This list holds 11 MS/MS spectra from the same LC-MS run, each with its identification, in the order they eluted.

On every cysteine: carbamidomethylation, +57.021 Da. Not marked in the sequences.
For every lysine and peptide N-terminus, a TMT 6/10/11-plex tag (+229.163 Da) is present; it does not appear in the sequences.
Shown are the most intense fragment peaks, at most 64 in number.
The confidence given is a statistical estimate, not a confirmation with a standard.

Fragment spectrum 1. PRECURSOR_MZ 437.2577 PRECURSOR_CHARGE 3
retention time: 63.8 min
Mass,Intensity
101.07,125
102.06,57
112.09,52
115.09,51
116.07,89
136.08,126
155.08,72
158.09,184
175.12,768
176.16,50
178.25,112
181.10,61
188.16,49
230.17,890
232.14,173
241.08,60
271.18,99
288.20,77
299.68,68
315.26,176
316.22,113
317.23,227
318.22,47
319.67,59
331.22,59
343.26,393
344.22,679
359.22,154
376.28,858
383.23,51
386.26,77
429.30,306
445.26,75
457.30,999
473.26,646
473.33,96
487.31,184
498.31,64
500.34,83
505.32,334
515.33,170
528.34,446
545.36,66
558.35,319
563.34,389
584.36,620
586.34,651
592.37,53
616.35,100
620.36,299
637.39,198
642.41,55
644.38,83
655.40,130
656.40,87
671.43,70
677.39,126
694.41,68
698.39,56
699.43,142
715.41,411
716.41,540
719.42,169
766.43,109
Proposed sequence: IYGGGQEK
Conf.: very high, 99%
Monoisotopic mass: 1308.7443 Da
Mass error: +5.3 ppm
Explained intensity: 29%
Taxon: Desulfitobacterium hafniense
Identified fragments: 101.07: immonium Q; 102.06: immonium E; 136.08: immonium Y; 230.17: tag ion; 315.26: a(1); 343.26: b(1); 376.28: y(1); 487.31: y(2)-H2O; 505.32: y(2); 563.34: b(3); 592.37: a(4); 616.35: y(3)-NH3; 620.36: b(4); 677.39: b(5)

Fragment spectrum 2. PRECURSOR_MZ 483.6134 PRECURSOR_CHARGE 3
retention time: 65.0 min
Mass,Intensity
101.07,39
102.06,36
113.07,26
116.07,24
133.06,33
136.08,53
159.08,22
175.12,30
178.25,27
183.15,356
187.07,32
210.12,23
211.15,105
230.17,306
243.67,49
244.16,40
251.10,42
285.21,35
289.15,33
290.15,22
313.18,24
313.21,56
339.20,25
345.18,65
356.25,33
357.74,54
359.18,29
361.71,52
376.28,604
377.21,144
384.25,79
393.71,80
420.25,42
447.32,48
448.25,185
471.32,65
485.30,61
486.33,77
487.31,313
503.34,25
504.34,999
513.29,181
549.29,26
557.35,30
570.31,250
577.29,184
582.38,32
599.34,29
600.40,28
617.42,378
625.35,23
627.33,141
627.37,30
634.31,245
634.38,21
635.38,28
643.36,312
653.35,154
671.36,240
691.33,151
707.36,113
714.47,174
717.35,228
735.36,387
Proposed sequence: M[Oxidation]AEGTPLQK
Conf.: very high, 99%
Monoisotopic mass: 1447.8110 Da
Mass error: +5.0 ppm
Explained intensity: 76%
Taxon: Desulfitobacterium hafniense
Identified fragments: 101.07: immonium Q; 102.06: immonium E; 159.08: internal GT; 183.15: internal PL-CO; 187.07: internal EG; 211.15: internal PL; 230.17: tag ion; 244.16: y(2)-NH3++; 339.20: internal PLQ; 357.74: y(4)++; 376.28: y(1); 377.21: b(1); 384.25: b(2)-CH4SO; 420.25: a(2); 448.25: b(2); 486.33: y(2)-H2O; 487.31: y(2)-NH3; 504.34: y(2); 513.29: b(3)-CH4SO; 549.29: a(3); 570.31: b(4)-CH4SO; 577.29: b(3); 600.40: y(3)-NH3; 617.42: y(3); 634.31: b(4); 671.36: b(5)-CH4SO; 707.36: a(5); 714.47: y(4); 717.35: b(5)-H2O; 735.36: b(5)

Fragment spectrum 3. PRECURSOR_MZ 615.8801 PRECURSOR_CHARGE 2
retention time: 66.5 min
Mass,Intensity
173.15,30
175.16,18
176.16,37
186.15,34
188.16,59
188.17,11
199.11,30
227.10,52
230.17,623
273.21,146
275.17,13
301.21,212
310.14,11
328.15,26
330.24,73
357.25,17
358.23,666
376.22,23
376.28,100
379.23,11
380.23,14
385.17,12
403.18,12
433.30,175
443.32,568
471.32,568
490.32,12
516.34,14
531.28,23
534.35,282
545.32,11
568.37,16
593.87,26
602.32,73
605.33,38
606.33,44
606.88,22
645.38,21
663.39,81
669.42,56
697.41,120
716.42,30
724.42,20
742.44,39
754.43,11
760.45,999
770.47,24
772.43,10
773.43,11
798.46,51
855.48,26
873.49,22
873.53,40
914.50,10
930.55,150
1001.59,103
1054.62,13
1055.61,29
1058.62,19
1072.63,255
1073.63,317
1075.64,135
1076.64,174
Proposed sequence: AGLPETGK
Conf.: very high, 99%
Monoisotopic mass: 1229.7385 Da
Mass error: +5.8 ppm
Explained intensity: 76%
Taxon: Desulfitobacterium hafniense
Identified fragments: 199.11: internal PE-CO; 227.10: internal PE; 230.17: tag ion; 273.21: a(1); 301.21: b(1); 310.14: internal PET-H2O; 328.15: internal PET; 330.24: a(2); 358.23: b(2); 376.28: y(1); 385.17: internal PETG; 433.30: y(2); 443.32: a(3); 471.32: b(3); 516.34: y(3)-H2O; 534.35: y(3); 568.37: b(4); 606.88: prec-H2O++; 645.38: y(4)-H2O; 663.39: y(4); 669.42: a(5); 697.41: b(5); 742.44: y(5)-H2O; 760.45: y(5); 770.47: a(6); 798.46: b(6); 855.48: b(7); 873.53: y(6); 930.55: y(7)

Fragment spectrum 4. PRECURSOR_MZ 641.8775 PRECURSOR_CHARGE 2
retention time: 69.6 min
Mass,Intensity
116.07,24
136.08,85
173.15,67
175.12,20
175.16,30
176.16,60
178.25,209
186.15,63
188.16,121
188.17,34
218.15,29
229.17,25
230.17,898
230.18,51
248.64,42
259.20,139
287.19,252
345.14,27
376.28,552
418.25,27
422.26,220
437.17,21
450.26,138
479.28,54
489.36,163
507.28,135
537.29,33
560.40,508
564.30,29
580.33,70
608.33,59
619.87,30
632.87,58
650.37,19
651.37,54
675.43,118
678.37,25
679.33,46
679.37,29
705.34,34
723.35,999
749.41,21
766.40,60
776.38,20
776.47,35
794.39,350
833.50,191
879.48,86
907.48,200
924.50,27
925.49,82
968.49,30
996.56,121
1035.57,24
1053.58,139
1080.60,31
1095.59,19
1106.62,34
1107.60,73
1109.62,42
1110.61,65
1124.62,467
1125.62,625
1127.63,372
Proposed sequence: GYGTDALK
Conf.: very high, 99%
Monoisotopic mass: 1281.7334 Da
Mass error: +5.5 ppm
Explained intensity: 64%
Taxon: Desulfitobacterium hafniense
Identified fragments: 136.08: immonium Y; 230.17: tag ion; 259.20: a(1); 287.19: b(1); 345.14: internal GTDA; 376.28: y(1); 422.26: a(2); 437.17: internal YGTD; 450.26: b(2); 479.28: a(3); 489.36: y(2); 507.28: b(3); 560.40: y(3); 580.33: a(4); 608.33: b(4); 632.87: prec-H2O++; 675.43: y(4); 705.34: b(5)-H2O; 723.35: b(5); 766.40: a(6); 776.38: b(6)-H2O; 776.47: y(5); 794.39: b(6); 833.50: y(6); 879.48: a(7); 907.48: b(7); 996.56: y(7)

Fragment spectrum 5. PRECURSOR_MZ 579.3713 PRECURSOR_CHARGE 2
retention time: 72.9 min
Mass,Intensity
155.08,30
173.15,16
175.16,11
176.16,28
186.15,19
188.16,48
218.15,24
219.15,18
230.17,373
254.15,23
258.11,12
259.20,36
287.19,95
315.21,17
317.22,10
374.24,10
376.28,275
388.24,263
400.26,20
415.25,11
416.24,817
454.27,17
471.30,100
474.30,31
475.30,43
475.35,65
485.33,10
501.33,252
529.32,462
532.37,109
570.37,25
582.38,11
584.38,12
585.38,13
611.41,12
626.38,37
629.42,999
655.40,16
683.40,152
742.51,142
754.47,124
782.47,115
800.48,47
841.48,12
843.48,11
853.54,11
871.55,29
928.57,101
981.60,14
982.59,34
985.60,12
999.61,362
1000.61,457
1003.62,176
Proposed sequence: GELPGVK
Conf.: very high, 99%
Monoisotopic mass: 1156.7222 Da
Mass error: +5.1 ppm
Explained intensity: 73%
Taxon: Desulfitobacterium hafniense
Identified fragments: 155.08: internal PG; 230.17: tag ion; 254.15: internal PGV; 259.20: a(1); 287.19: b(1); 315.21: y(4)++; 376.28: y(1); 388.24: a(2); 416.24: b(2); 475.35: y(2); 501.33: a(3); 529.32: b(3); 532.37: y(3); 570.37: prec-H2O++; 611.41: y(4)-H2O; 626.38: b(4); 629.42: y(4); 655.40: a(5); 683.40: b(5); 742.51: y(5); 754.47: a(6); 782.47: b(6); 853.54: y(6)-H2O; 871.55: y(6)

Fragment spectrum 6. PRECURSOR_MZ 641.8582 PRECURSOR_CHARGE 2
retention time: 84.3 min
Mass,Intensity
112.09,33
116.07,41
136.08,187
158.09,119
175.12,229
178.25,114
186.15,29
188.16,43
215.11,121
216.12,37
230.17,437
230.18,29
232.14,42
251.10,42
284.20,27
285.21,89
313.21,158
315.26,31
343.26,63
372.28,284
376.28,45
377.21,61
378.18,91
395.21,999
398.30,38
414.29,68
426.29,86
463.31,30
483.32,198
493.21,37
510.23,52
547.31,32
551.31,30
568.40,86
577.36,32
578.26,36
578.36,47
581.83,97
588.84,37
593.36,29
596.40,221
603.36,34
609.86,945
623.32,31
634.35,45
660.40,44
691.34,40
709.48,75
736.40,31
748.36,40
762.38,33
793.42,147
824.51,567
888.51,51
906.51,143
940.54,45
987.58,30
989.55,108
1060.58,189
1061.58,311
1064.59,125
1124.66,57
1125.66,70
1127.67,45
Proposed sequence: M[Oxidation]IGIIDYGR
Conf.: very high, 99%
Monoisotopic mass: 1281.6954 Da
Mass error: +5.0 ppm
Explained intensity: 65%
Taxon: Desulfitobacterium hafniense
Identified fragments: 112.09: immonium R-NH3; 136.08: immonium Y; 158.09: y(1)-NH3; 175.12: y(1); 215.11: y(2)-NH3; 230.17: tag ion; 232.14: y(2); 284.20: internal IGI; 377.21: b(1); 378.18: y(3)-NH3; 395.21: y(3); 426.29: b(2)-CH4SO; 483.32: b(3)-CH4SO; 493.21: y(4)-NH3; 510.23: y(4); 547.31: b(3); 596.40: b(4)-CH4SO; 609.86: prec-CH4SO++; 623.32: y(5); 660.40: b(4); 709.48: b(5)-CH4SO; 736.40: y(6); 793.42: y(7); 824.51: b(6)-CH4SO; 888.51: b(6); 906.51: y(8); 987.58: b(7)-CH4SO

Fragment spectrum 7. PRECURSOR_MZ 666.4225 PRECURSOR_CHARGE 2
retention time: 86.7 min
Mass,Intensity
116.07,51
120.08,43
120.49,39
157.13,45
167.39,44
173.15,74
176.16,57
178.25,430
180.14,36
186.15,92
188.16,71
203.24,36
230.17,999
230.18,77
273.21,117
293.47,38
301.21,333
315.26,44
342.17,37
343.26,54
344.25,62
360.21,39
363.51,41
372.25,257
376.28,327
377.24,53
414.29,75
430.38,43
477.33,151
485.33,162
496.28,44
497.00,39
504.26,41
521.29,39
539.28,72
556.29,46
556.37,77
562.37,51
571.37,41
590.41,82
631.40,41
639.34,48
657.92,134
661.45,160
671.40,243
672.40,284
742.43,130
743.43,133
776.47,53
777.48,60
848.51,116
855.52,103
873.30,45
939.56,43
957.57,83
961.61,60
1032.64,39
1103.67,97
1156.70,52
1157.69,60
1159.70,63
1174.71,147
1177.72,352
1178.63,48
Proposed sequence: AALADALTK
Conf.: very high, 99%
Monoisotopic mass: 1330.8226 Da
Mass error: +5.9 ppm
Explained intensity: 46%
Taxon: Desulfitobacterium hafniense
Identified fragments: 230.17: tag ion; 273.21: a(1); 301.21: b(1); 344.25: a(2); 372.25: b(2); 376.28: y(1); 477.33: y(2); 485.33: b(3); 556.37: b(4); 590.41: y(3); 661.45: y(4); 671.40: b(5); 742.43: b(6); 776.47: y(5); 855.52: b(7)

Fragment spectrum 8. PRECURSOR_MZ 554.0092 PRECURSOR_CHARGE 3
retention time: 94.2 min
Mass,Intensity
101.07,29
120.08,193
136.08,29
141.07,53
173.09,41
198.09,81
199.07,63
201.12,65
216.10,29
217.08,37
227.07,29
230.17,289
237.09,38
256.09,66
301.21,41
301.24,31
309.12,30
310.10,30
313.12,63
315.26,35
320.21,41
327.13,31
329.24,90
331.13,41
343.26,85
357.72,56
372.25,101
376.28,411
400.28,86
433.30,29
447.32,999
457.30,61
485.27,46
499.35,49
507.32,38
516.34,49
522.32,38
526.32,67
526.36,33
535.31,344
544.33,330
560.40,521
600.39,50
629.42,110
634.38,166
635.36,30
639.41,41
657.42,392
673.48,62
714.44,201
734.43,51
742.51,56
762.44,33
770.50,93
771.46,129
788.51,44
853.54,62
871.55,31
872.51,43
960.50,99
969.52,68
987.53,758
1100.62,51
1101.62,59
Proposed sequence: LGGSLGGTDIIAK
Conf.: very high, 99%
Monoisotopic mass: 1658.9973 Da
Mass error: +5.1 ppm
Explained intensity: 72%
Taxon: Desulfitobacterium hafniense
Identified fragments: 198.09: internal GGT-H2O; 199.07: internal TD-H2O; 201.12: internal SL; 216.10: internal GGT; 217.08: internal TD; 230.17: tag ion; 315.26: a(1); 331.13: internal GGTD; 343.26: b(1); 376.28: y(1); 400.28: b(2); 447.32: y(2); 457.30: b(3); 516.34: a(4); 526.32: b(4)-H2O; 544.33: b(4); 560.40: y(3); 629.42: a(5); 639.41: b(5)-H2O; 657.42: b(5); 673.48: y(4); 714.44: b(6); 770.50: y(5)-H2O; 771.46: b(7); 788.51: y(5); 871.55: y(6)-H2O; 872.51: b(8); 969.52: b(9)-H2O; 987.53: b(9); 1100.62: b(10); 1101.62: b(10) isotope

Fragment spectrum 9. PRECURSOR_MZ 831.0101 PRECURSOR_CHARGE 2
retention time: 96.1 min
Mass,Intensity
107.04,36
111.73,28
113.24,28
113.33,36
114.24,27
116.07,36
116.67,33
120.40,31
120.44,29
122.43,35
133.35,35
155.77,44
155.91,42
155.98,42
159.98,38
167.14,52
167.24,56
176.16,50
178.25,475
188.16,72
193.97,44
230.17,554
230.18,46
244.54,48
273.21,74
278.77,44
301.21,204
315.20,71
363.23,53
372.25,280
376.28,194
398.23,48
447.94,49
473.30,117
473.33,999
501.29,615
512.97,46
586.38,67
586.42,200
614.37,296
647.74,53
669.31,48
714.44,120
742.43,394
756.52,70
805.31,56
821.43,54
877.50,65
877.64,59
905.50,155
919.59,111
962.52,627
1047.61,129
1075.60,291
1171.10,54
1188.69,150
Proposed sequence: AAELQYGILPK
Conf.: very high, 99%
Monoisotopic mass: 1659.9965 Da
Mass error: +5.5 ppm
Explained intensity: 74%
Taxon: Desulfitobacterium hafniense
Identified fragments: 230.17: tag ion; 273.21: a(1); 301.21: b(1); 372.25: b(2); 376.28: y(1); 473.30: a(3); 473.33: y(2); 501.29: b(3); 586.38: a(4); 586.42: y(3); 614.37: b(4); 714.44: a(5); 742.43: b(5); 756.52: y(5); 877.50: a(6); 905.50: b(6); 919.59: y(6); 962.52: b(7); 1047.61: a(8); 1075.60: b(8); 1188.69: b(9)

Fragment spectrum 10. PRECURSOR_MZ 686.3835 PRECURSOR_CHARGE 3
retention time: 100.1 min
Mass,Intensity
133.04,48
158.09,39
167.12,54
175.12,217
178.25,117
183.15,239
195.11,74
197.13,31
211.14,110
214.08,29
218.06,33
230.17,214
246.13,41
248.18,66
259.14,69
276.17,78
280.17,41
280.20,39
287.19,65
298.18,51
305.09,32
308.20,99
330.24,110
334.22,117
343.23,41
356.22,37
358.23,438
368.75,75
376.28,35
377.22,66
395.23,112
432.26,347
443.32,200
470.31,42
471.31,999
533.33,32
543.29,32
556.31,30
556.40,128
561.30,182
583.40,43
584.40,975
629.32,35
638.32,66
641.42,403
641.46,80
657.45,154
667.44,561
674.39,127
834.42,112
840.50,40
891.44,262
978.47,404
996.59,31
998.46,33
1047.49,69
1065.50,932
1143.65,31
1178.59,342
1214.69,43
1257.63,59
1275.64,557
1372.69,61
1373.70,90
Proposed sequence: GALLTPPLSSGCLEGVTR
Conf.: very high, 99%
Monoisotopic mass: 2056.1190 Da
Mass error: +4.7 ppm
Explained intensity: 84%
Taxon: Desulfitobacterium hafniense
Identified fragments: 133.04: immonium C(cam); 158.09: y(1)-NH3; 167.12: internal PP-CO; 175.12: y(1); 183.15: internal PL-CO; 195.11: internal PP; 211.14: internal PL; 218.06: internal GC; 230.17: tag ion; 259.14: y(2)-NH3; 276.17: y(2); 280.17: internal PLS-H2O; 287.19: b(1); 298.18: internal PLS; 305.09: internal SGC; 308.20: internal PPL; 330.24: a(2); 358.23: b(2); 395.23: internal PPLS; 432.26: y(4); 443.32: a(3); 471.31: b(3); 543.29: y(5)-H2O; 556.40: a(4); 561.30: y(5); 584.40: b(4); 629.32: y(12)-H2O++; 638.32: y(12)++; 667.44: b(5)-H2O; 674.39: y(6); 834.42: y(7); 891.44: y(8); 978.47: y(9); 1047.49: y(10)-H2O; 1065.50: y(10); 1178.59: y(11); 1257.63: y(12)-H2O; 1275.64: y(12); 1372.69: y(13); 1373.70: y(13) isotope

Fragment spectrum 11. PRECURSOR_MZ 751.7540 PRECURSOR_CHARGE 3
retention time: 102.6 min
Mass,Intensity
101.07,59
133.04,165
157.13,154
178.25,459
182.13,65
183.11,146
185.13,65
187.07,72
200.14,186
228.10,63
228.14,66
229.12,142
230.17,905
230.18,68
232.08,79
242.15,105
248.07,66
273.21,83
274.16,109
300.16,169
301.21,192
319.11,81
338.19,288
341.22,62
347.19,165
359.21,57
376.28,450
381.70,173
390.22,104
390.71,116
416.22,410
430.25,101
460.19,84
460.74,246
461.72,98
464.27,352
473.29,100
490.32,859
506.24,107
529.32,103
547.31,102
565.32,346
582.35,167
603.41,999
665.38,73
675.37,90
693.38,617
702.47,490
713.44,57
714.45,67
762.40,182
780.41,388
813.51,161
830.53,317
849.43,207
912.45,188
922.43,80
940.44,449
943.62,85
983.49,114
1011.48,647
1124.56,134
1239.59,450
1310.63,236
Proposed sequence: AYTQSCALDAIQVLNK
Conf.: very high, 99%
Monoisotopic mass: 2252.2240 Da
Mass error: +7.1 ppm
Explained intensity: 76%
Taxon: Desulfitobacterium hafniense
Identified fragments: 101.07: immonium Q; 133.04: immonium C(cam); 157.13: internal AL-CO; 185.13: internal AL; 187.07: internal DA; 200.14: internal QV-CO; 228.14: internal QV; 229.12: internal LD; 230.17: tag ion; 232.08: internal CA; 242.15: internal IQ; 248.07: internal SC; 273.21: a(1); 300.16: internal ALD; 301.21: b(1); 319.11: internal SCA; 341.22: internal IQV; 376.28: y(1); 460.19: internal CALD; 464.27: b(2); 473.29: y(2)-NH3; 490.32: y(2); 547.31: b(3)-H2O; 565.32: b(3); 603.41: y(3); 665.38: a(4); 675.37: b(4)-H2O; 693.38: b(4); 702.47: y(4); 762.40: b(5)-H2O; 780.41: b(5); 813.51: y(5)-NH3; 830.53: y(5); 912.45: a(6); 922.43: b(6)-H2O; 940.44: b(6); 943.62: y(6); 983.49: a(7); 1011.48: b(7); 1124.56: b(8); 1239.59: b(9); 1310.63: b(10)

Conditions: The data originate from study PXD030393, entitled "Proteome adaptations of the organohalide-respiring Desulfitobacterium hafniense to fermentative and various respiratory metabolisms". Source species: Desulfitobacterium hafniense DCB-2. Desulfitobacterium hafniense strain DCB-2 was grown in six conditions (pyruvate fermentation and five respiratory combinations of electron donors: pyruvate, lactate, H2; and acceptors: fumarate, the organohalide 3-chloro-4-hydroxyphenylacetate) to identify proteins linked to each energy metabolism. Triplicate cultures (18 samples) were split over two TMT10plex sets with a pooled bridge channel, each set fractionated into 12 OFF-Gel fractions. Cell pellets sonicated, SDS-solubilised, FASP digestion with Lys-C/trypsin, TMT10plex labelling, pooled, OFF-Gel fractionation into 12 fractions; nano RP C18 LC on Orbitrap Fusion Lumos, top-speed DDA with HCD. Conditions of this sample: strain: DCB-2; material: cells; extract: OFF-Gel peptide fraction; fraction: 06. Enzyme: trypsin. Recorded with HCD fragmentation (instrument: Orbitrap Fusion Lumos).